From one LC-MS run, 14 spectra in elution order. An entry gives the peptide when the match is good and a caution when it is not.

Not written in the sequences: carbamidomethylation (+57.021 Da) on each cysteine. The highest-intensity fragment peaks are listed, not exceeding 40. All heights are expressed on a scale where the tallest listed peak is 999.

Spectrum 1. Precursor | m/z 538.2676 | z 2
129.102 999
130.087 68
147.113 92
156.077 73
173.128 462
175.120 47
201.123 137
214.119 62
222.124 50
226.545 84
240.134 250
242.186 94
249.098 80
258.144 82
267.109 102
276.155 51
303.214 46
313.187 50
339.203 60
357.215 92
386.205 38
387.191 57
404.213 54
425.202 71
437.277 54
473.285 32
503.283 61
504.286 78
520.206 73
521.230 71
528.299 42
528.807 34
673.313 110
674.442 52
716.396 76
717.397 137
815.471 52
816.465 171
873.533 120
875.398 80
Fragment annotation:
* 147.113 = y(1) +K
* 673.313 = y(6)
* 875.398 = y(8) +TT
* 201.123 = b(2) +TV
* 129.102 = y(1)-18
* 130.087 = y(1)-17
* 173.128 = a(2)
Candidate: TVTTPDENAK
Chance of being right: 55%

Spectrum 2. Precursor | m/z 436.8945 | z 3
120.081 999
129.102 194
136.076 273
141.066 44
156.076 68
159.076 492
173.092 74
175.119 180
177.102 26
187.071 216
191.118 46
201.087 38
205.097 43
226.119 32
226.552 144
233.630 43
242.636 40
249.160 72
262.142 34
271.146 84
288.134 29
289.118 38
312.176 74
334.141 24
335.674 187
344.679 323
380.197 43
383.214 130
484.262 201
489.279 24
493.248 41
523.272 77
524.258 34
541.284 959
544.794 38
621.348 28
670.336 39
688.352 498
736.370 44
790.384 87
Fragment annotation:
* 175.119 = y(1) +R
* 493.248 = y(4) +GNF
* 621.348 = y(5) +K
* 736.370 = y(6) +D
* 489.279 = y(8)^2 +LK
* 201.087 = b(2) +AE
* 544.794 = y(9)-18^2
* 173.092 = a(2)
* 120.081 = Imm-F
Candidate: AEELKDKGNFR selected as M+2
Chance of being right: 70%

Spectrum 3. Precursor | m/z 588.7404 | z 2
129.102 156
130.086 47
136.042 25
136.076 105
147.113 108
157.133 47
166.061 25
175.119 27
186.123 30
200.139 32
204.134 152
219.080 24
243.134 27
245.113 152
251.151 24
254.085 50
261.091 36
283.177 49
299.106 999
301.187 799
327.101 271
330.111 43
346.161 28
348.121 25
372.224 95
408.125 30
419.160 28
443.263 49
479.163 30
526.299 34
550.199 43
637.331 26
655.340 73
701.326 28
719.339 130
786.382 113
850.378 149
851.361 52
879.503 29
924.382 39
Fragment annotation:
* 147.113 = y(1) +K
* 204.134 = y(2) +G
* 301.187 = y(3) +P
* 372.224 = y(4) +A
* 443.263 = y(5) +A
* 719.339 = y(7) +EM[Oxidation]
* 850.378 = y(8) +M
* 327.101 = b(2) +M[Dioxidation]Y
* 129.102 = y(1)-18
* 130.086 = y(1)-17
* 186.123 = y(2)-18
* 283.177 = y(3)-18
* 526.299 = y(6)-64
* 655.340 = y(7)-64
* 701.326 = y(7)-18
* 786.382 = y(8)-64
* 136.042 = a(1)
* 299.106 = a(2)
* 219.080 = M[Oxidation]A internal
* 261.091 = ME internal
* 330.111 = EM[Oxidation]A-18 internal
* 348.121 = EM[Oxidation]A internal
* 408.125 = MEM[Oxidation] internal
* 419.160 = EM[Oxidation]AA internal
* 479.163 = MEM[Oxidation]A internal
* 136.076 = Imm-Y
Candidate: M[Dioxidation]YMEM[Oxidation]AAPGK
Chance of being right: 85%

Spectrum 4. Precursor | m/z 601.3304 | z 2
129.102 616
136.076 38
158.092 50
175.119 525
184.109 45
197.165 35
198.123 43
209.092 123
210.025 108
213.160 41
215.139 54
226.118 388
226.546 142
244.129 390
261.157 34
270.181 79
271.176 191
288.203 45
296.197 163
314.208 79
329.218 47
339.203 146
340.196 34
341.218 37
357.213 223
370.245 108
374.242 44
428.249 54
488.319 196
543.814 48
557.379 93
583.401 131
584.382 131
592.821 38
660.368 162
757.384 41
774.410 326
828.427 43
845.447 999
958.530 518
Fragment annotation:
* 175.119 = y(1) +R
* 488.319 = y(4) +LTV
* 660.368 = y(6) +GD
* 774.410 = y(7) +N
* 845.447 = y(8) +A
* 958.530 = y(9) +I
* 543.814 = y(10)^2 +K
* 244.129 = b(2) +DK
* 357.213 = b(3) +I
* 428.249 = b(4) +A
* 158.092 = y(1)-17
* 757.384 = y(7)-17
* 828.427 = y(8)-17
* 226.118 = b(2)-18
* 339.203 = b(3)-18
* 329.218 = a(3)
* 592.821 = prec-17^2
* 215.139 = LT internal
* 296.197 = LTV-18 internal
* 314.208 = LTV internal
Candidate: DKIANGDLTVR
Chance of being right: 99%

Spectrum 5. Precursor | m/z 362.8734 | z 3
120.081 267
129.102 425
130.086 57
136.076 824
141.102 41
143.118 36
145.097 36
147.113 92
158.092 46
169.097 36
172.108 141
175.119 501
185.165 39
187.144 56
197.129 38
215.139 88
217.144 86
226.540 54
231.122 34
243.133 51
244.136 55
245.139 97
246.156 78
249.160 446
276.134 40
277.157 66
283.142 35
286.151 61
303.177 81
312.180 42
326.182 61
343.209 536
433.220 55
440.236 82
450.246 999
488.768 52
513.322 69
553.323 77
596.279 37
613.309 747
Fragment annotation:
* 175.119 = y(1) +R
* 246.156 = y(2) +A
* 343.209 = y(3) +P
* 172.108 = y(3)^2
* 158.092 = y(1)-17
* 326.182 = y(3)-17
* 613.309 = b(5)-18
Candidate: VKW[Dioxidation]QGLPAR
Chance of being right: 80%

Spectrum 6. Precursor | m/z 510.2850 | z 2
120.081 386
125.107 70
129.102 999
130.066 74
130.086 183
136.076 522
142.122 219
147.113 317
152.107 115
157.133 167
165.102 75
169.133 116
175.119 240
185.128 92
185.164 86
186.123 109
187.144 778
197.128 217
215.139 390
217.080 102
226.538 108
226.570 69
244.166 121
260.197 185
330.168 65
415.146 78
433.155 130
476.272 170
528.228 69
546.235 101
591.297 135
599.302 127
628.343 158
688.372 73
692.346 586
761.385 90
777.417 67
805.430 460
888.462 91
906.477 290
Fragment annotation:
* 147.113 = y(1) +K
* 260.197 = y(2) +I
* 476.272 = y(4) +SE
* 591.297 = y(5) +D
* 692.346 = y(6) +T
* 805.430 = y(7) +I
* 906.477 = y(8) +T
* 215.139 = b(2) +LT
* 129.102 = y(1)-18
* 130.086 = y(1)-17
* 888.462 = y(8)-18
* 197.128 = b(2)-18
* 187.144 = a(2)
* 217.080 = TD internal
* 330.168 = ITD internal
* 433.155 = TDSE internal
Candidate: LTITDSEIK
Chance of being right: 99%

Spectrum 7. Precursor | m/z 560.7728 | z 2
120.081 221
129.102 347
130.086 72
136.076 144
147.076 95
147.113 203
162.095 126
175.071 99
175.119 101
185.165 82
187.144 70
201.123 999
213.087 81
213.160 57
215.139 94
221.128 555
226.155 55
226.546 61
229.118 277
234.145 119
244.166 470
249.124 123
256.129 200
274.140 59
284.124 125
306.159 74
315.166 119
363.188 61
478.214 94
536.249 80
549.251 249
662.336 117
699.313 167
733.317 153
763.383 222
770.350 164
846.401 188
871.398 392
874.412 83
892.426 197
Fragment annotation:
* 147.113 = y(1) +K
* 234.145 = y(2) +S
* 363.188 = y(3) +E
* 478.214 = y(4) +D
* 549.251 = y(5) +A
* 662.336 = y(6) +I
* 763.383 = y(7) +T
* 892.426 = y(8) +E
* 229.118 = b(2) +DL
* 129.102 = y(1)-18
* 130.086 = y(1)-17
* 874.412 = y(8)-18
* 201.123 = a(2)
Candidate: DLETIADESK
Chance of being right: 99%

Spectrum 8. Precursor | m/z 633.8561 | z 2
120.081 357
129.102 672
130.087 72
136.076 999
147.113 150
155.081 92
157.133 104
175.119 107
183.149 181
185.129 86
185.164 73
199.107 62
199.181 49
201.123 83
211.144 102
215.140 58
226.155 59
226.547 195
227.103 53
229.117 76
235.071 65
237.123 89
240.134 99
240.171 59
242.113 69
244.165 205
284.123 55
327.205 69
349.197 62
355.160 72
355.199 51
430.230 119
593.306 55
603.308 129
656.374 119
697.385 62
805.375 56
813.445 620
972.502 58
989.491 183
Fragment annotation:
* 603.308 = y(5)
* 813.445 = y(7) +PL
Candidate: VSGPIPLPTERT
Chance of being right: 60%

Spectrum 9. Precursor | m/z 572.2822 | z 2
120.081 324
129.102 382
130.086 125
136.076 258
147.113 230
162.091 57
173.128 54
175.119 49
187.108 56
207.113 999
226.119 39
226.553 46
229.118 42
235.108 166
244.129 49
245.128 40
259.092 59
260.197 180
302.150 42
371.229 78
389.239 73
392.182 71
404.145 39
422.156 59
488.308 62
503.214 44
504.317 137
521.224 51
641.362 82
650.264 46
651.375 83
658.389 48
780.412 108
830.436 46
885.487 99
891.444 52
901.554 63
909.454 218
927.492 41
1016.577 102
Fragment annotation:
* 147.113 = y(1) +K
* 260.197 = y(2) +I
* 389.239 = y(3) +E
* 488.308 = y(4) +V
* 651.375 = y(5) +Y
* 780.412 = y(6) +E
* 909.454 = y(7) +E
* 235.108 = b(2) +SF
* 129.102 = y(1)-18
* 130.086 = y(1)-17
* 371.229 = y(3)-18
* 891.444 = y(7)-18
* 207.113 = a(2)
* 229.118 = VE internal
* 259.092 = EE internal
* 392.182 = EYV internal
* 404.145 = EEY-18 internal
* 422.156 = EEY internal
* 521.224 = EEYV internal
* 120.081 = Imm-F
* 136.076 = Imm-Y
Candidate: SFEEYVEIK
Chance of being right: 99%

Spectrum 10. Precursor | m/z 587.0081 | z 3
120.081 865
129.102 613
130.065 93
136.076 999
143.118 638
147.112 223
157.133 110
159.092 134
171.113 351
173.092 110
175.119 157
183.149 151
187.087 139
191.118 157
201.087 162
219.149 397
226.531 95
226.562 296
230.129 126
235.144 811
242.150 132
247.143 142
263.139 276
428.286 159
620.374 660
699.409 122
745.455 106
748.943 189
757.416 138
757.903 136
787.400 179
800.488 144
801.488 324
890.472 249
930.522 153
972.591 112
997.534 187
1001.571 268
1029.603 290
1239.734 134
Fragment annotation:
* 175.119 = y(1) +R
* 745.455 = y(6)
* 972.591 = y(8) +NL
* 1029.603 = y(9) +G
* 1239.734 = y(11) +PI
* 620.374 = y(11)^2
* 699.409 = y(13)^2 +GT
* 748.943 = y(14)^2 +V
* 263.139 = b(2) +YV
* 997.534 = b(10)-17
* 235.144 = a(2)
* 136.076 = Imm-Y
Candidate: YVVGTPIGNLKDITLR
Chance of being right: 90%

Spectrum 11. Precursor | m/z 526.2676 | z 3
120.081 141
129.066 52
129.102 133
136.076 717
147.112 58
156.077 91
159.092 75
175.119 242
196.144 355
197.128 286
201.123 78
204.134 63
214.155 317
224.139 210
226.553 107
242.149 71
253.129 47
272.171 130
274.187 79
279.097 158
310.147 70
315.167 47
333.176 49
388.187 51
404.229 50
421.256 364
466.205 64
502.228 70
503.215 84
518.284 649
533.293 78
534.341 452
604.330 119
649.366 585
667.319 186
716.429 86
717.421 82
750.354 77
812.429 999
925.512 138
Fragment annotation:
* 147.112 = y(1) +K
* 204.134 = y(2) +G
* 333.176 = y(3) +E
* 533.293 = y(5) +SI
* 604.330 = y(6) +A
* 717.421 = y(7) +L
* 129.102 = y(1)-18
* 315.167 = y(3)-18
Candidate: VCGEETALLASIEGK
Chance of being right: 90%

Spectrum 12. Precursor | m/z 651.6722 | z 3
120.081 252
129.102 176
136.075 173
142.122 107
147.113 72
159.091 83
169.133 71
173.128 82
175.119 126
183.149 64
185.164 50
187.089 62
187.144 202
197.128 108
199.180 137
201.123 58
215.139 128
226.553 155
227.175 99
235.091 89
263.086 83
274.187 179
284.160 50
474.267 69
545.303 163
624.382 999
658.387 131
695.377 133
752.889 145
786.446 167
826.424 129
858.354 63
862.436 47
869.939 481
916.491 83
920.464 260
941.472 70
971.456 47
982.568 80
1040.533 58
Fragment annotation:
* 175.119 = y(1) +R
* 274.187 = y(2) +V
* 474.267 = y(4) +AE
* 545.303 = y(5) +A
* 658.387 = y(6) +I
* 786.446 = y(7) +Q
* 982.568 = y(9) +PV
* 752.889 = y(14)^2
* 826.424 = y(15)^2 +F
* 869.939 = y(16)^2 +S
* 920.464 = y(17)^2 +T
* 215.139 = b(2) +IT
* 858.354 = b(8)
* 197.128 = b(2)-18
* 284.160 = b(3)-18
* 187.144 = a(2)
* 120.081 = Imm-F
Candidate: ITSFDASNLPVQIAAEVR with a sodium ion in place of a proton (+21.982 Da); the site is not settled
Chance of being right: 90%

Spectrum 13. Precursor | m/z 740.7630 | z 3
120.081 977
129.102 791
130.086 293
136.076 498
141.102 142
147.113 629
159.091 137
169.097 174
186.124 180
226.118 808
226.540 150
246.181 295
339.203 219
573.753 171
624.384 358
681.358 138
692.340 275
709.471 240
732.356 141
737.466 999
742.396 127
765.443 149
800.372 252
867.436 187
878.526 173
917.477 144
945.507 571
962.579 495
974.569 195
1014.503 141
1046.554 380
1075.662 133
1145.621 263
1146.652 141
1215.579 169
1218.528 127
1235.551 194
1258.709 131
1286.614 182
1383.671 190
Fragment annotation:
* 147.113 = y(1) +K
* 945.507 = y(8)
* 1046.554 = y(9) +T
* 1145.621 = y(10) +V
* 1258.709 = y(11) +I
* 624.384 = b(6)
* 737.466 = b(7) +L
* 962.579 = b(9) +PQ
* 1075.662 = b(10) +I
* 129.102 = y(1)-18
* 130.086 = y(1)-17
* 709.471 = a(7)
* 339.203 = LPQ internal
Candidate: TRAPVVLPQIVTPELTNMLK
Chance of being right: 90%

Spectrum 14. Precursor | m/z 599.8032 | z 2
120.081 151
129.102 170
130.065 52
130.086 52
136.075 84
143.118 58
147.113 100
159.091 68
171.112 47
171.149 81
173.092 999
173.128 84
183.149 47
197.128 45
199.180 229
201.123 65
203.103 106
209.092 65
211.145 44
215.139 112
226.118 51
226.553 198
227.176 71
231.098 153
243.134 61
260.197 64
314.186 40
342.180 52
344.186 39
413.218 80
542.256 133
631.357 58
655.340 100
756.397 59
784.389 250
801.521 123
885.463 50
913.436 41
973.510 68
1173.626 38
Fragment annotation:
* 173.092 = y(2) +PG
* 243.134 = b(2) +EL
* 655.340 = b(6)
* 784.389 = b(7) +E
* 215.139 = a(2)
* 756.397 = a(7)
* 342.180 = PPF internal
* 413.218 = PPFA internal
* 120.081 = Imm-F
Candidate: ELPPFAELEPG
Chance of being right: 65%

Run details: The sample analysed here came from Fervidobacterium pennivorans DSM 9078. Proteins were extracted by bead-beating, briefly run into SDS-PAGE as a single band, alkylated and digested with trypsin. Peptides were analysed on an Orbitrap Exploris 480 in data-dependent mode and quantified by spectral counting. Sample details: strain: DSM 9078; genome: CP003260. Proteolytic enzyme: trypsin. The instrument was Orbitrap Exploris 480.